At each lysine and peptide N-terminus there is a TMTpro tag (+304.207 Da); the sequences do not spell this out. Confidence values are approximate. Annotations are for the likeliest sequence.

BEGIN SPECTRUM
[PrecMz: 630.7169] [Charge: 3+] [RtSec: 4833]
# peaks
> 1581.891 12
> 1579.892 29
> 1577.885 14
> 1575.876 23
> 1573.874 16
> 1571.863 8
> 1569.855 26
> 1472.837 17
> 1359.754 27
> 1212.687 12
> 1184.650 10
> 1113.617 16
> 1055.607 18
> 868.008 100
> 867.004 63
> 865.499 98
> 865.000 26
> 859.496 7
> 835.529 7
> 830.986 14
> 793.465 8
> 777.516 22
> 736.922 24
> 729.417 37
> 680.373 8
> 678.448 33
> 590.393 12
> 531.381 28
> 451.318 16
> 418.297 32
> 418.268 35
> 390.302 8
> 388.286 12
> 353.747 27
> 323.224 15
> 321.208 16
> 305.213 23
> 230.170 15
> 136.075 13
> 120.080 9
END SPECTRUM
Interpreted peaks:
m/z 120.080: immonium F
m/z 136.075: immonium Y
m/z 305.213: intact tag
m/z 353.747: y3 2+
m/z 390.302: a1
m/z 418.268: y4 2+
m/z 418.297: b1
m/z 451.318: y1
m/z 531.381: b2
m/z 590.393: y2-NH3
m/z 678.448: b3
m/z 736.922: y9 2+
m/z 777.516: b4
m/z 835.529: y4
m/z 1055.607: b6
m/z 1113.617: y6
m/z 1184.650: b7
m/z 1212.687: y7
m/z 1359.754: y8
m/z 1472.837: y9
Suggested sequence: LIFVYDEVRK (0.99)
PTMs: only the fixed ones
Formula: C77[13C]14H146N16[15N]4O22
Error: +0.9 ppm
Species: Homo sapiens
Precursor neutral mass: 1889.129 Da
Specificity: one end was not made by the enzyme

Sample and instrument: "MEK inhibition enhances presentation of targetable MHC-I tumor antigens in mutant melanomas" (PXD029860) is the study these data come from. The specimen is from Homo sapiens. The sample: strain: SK-MEL-28; material: melanoma cells. Proteolytic enzyme: trypsin. MS instrument: Orbitrap Exploris 480 | fragmentation: HCD.